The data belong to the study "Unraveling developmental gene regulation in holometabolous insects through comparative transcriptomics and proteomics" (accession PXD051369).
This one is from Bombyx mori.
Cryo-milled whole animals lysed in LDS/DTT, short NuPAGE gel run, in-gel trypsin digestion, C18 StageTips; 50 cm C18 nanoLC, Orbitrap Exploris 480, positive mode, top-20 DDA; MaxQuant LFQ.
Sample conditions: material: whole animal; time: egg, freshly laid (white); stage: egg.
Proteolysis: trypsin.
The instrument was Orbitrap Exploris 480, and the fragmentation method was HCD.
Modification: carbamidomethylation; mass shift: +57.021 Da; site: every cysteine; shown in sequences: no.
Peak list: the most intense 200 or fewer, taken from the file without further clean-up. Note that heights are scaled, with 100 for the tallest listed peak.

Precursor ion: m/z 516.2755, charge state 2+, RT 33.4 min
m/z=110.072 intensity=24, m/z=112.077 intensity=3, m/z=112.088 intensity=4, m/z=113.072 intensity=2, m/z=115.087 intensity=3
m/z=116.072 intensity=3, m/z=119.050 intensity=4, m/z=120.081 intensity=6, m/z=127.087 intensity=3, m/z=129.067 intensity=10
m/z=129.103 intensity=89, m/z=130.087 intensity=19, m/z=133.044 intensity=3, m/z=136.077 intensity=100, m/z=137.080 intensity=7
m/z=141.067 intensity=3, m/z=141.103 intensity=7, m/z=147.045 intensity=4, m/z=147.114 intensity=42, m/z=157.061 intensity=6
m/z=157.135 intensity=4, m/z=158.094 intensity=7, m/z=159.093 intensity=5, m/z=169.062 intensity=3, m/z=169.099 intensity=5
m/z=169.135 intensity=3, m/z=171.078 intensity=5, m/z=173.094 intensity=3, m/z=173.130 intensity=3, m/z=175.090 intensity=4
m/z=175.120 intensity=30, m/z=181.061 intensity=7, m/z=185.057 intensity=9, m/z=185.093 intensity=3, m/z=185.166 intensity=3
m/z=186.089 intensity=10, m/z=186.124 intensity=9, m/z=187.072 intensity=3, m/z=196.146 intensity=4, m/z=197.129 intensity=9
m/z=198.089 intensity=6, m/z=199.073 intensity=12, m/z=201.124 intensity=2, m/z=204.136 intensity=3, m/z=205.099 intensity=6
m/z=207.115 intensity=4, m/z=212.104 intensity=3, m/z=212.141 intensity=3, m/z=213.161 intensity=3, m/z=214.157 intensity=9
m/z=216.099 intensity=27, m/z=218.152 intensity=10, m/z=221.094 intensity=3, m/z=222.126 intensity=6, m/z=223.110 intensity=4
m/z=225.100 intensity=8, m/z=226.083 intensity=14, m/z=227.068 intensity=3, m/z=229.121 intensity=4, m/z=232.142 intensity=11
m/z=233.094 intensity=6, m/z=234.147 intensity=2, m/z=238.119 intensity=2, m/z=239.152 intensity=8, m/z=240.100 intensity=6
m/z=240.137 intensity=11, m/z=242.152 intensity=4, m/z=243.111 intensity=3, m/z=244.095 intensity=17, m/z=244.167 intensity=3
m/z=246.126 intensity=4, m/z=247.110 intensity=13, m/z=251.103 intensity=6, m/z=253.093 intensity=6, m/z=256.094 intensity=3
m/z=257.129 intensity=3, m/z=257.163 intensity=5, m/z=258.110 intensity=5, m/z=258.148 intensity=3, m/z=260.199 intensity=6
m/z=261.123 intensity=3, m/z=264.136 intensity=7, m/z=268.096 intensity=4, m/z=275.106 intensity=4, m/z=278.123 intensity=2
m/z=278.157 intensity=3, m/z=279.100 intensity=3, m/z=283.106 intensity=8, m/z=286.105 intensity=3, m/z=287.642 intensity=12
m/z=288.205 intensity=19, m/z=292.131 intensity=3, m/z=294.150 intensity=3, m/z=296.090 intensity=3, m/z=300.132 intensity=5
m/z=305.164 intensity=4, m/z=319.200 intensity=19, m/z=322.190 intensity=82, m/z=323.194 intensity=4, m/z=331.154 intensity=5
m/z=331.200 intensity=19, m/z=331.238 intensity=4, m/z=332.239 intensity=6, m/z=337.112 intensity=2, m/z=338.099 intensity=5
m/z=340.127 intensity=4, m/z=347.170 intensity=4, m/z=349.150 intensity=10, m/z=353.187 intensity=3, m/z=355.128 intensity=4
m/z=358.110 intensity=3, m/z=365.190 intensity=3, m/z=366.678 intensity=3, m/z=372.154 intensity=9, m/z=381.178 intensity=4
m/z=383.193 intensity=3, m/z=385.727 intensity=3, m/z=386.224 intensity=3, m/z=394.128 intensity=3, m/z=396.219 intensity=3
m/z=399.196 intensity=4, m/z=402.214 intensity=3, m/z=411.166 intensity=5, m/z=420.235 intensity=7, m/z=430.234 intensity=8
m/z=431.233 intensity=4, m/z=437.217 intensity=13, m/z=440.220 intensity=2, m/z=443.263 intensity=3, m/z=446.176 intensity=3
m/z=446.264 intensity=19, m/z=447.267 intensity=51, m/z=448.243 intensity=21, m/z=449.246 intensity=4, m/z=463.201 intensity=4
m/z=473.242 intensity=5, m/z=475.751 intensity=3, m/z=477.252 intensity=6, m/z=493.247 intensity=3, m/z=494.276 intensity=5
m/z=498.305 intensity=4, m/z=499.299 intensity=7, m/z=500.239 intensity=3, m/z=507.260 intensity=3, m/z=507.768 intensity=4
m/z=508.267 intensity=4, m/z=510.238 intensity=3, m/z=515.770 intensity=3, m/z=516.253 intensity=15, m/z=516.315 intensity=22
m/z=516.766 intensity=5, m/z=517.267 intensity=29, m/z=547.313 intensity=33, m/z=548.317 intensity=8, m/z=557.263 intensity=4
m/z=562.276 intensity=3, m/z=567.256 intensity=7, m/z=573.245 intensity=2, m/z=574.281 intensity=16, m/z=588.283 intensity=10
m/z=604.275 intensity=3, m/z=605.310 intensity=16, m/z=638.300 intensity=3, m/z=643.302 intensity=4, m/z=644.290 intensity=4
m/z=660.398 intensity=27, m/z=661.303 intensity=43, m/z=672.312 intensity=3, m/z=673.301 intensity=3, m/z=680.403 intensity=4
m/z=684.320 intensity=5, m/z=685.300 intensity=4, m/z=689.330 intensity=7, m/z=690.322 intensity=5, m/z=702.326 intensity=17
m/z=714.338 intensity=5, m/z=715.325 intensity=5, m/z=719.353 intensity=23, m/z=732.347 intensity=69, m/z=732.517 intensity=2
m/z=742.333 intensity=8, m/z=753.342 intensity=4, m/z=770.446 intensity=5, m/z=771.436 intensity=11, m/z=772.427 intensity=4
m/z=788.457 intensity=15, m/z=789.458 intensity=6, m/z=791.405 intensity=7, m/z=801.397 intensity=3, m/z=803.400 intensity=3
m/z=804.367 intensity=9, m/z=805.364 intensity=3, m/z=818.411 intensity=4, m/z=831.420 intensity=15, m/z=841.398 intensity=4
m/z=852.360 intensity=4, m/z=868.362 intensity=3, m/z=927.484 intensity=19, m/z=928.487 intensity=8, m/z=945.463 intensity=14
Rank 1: NEQIVETAK (prob. 99%)
PTMs: none; Formula: C43H74N12O17; Precursor mass error: +6.7 ppm; Intensity explained: 27%; Bonds covered: 7 of 8; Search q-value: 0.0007; Precursor neutral mass: 1030.536 Da
Matched peaks:
147.114  y(1)
218.152  y(2)
319.200  y(3)
448.243  y(4)
547.313  y(5)
660.398  y(6)
788.457  y(7)
244.095  b(2)
372.154  b(3)
129.103  y(1)-H2O
130.087  y(1)-NH3
201.124  y(2)-NH3
430.234  y(4)-H2O
322.190  y(6)-NH3^2+
770.446  y(7)-H2O
771.436  y(7)-NH3
385.727  y(7)-H2O^2+
226.083  b(2)-H2O
227.068  b(2)-NH3
355.128  b(3)-NH3
216.099  a(2)
449.246  y(4) isotope
548.317  y(5) isotope
789.458  y(7) isotope